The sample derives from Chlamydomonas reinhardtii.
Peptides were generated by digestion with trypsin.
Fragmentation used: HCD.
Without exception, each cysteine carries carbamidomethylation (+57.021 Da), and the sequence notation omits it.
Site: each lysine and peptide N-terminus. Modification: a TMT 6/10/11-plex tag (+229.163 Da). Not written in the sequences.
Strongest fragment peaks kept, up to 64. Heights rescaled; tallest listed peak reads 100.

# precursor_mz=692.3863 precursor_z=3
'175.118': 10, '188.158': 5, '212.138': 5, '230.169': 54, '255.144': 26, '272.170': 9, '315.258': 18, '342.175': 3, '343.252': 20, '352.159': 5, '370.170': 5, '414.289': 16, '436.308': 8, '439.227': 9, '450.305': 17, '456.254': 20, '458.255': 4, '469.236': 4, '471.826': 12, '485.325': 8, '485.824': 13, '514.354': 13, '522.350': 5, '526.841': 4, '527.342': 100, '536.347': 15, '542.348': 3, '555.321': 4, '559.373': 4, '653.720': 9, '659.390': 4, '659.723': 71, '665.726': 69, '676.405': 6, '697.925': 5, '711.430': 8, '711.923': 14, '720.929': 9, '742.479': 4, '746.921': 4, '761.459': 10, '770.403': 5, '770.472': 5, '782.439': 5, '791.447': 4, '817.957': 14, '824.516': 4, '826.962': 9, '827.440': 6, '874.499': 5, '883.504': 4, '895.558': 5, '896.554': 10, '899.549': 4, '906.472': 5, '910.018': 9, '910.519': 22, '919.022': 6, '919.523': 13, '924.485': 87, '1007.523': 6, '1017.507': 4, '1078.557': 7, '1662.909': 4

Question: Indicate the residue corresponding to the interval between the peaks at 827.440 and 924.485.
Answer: gap=97.045; residue=proline (P); residue mass=97.053

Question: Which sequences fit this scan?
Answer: IAAGKAT[+79.9663]PGGSAVPSPR (99%)

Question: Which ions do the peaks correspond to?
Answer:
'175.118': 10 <y1>, '188.158': 5 <unassigned>, '212.138': 5 <unassigned>, '230.169': 54 <intact tag>, '255.144': 26 <y2-NH3>, '272.170': 9 <y2>, '315.258': 18 <a1>, '342.175': 3 <y3-NH3>, '343.252': 20 <b1>, '352.159': 5 <unassigned>, '370.170': 5 <int. PGGSA>, '414.289': 16 <b2>, '436.308': 8 <unassigned>, '439.227': 9 <y4-NH3>, '450.305': 17 <b5++>, '456.254': 20 <y4>, '458.255': 4 <unassigned>, '469.236': 4 <int. PGGSAV>, '471.826': 12 <unassigned>, '485.325': 8 <b3>, '485.824': 13 <b6++>, '514.354': 13 <a4>, '522.350': 5 <unassigned>, '526.841': 4 <unassigned>, '527.342': 100 <b7-H3PO4++>, '536.347': 15 <unassigned>, '542.348': 3 <b4>, '555.321': 4 <y5>, '559.373': 4 <unassigned>, '653.720': 9 <unassigned>, '659.390': 4 <unassigned>, '659.723': 71 <precursor-H3PO4+++>, '665.726': 69 <unassigned>, '676.405': 6 <b11-H3PO4++>, '697.925': 5 <unassigned>, '711.430': 8 <unassigned>, '711.923': 14 <b12-H3PO4++>, '720.929': 9 <unassigned>, '742.479': 4 <unassigned>, '746.921': 4 <y14-H3PO4++>, '761.459': 10 <b13-H3PO4++>, '770.403': 5 <unassigned>, '770.472': 5 <unassigned>, '782.439': 5 <y15-H3PO4++>, '791.447': 4 <unassigned>, '817.957': 14 <y16-H3PO4++>, '824.516': 4 <unassigned>, '826.962': 9 <unassigned>, '827.440': 6 <y9>, '874.499': 5 <unassigned>, '883.504': 4 <unassigned>, '895.558': 5 <unassigned>, '896.554': 10 <unassigned>, '899.549': 4 <unassigned>, '906.472': 5 <y10-H2O>, '910.018': 9 <unassigned>, '910.519': 22 <unassigned>, '919.022': 6 <unassigned>, '919.523': 13 <unassigned>, '924.485': 87 <y10>, '1007.523': 6 <y11-H3PO4>, '1017.507': 4 <unassigned>, '1078.557': 7 <y12-H3PO4>, '1662.909': 4 <unassigned>

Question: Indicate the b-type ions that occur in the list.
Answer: b1, b2, b3, b4, b5 and b6.

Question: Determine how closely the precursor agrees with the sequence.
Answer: The computed m/z is 692.3853; the error is therefore +1.4 ppm.